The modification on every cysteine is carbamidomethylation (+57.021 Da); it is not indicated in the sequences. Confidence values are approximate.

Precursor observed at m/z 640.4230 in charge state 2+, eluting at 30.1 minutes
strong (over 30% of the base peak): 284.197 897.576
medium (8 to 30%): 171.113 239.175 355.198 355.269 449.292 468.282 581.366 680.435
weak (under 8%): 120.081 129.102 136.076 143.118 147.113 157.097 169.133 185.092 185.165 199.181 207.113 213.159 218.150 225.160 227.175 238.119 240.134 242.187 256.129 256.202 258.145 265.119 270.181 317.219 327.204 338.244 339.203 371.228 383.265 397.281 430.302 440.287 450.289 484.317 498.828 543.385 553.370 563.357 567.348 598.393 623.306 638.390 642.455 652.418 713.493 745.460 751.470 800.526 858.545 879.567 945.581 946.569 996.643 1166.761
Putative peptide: LGLVPSAVLIVAK, 99%
Precursor mass error: +3.1 ppm
Intensity explained: 84%
Bond coverage: 12 of 12
Neutral mass: 1278.831 Da
Residues whose order the peaks leave open: none
Ion assignments:
- 129.102: y1-H2O
- 143.118: a2
- 147.113: y1
- 157.097: internal-PS-CO
- 171.113: b2
- 185.092: internal-PS
- 185.165: internal-LV-CO
- 199.181: internal-LI-CO
- 213.159: internal-LV
- 218.150: y2
- 227.175: internal-LI
- 238.119: internal-PSA-H2O
- 240.134: internal-SAV-H2O
- 256.129: internal-PSA
- 256.202: a3
- 258.145: internal-SAV
- 270.181: internal-GLV
- 284.197: b3
- 317.219: y3
- 355.198: internal-VPSA
- 355.269: a4
- 371.228: internal-SAVL
- 383.265: b4
- 397.281: internal-AVLI
- 430.302: y4
- 440.287: y9-H2O²⁺
- 449.292: y9²⁺
- 468.282: internal-PSAVL
- 498.828: y10²⁺
- 543.385: y5
- 567.348: b6
- 581.366: internal-PSAVLI
- 638.390: b7
- 642.455: y6
- 713.493: y7
- 800.526: y8
- 879.567: y9-H2O
- 897.576: y9
- 996.643: y10
- 1166.761: y12

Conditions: The origin of the sample is Homo sapiens. Method used for fragmentation: HCD.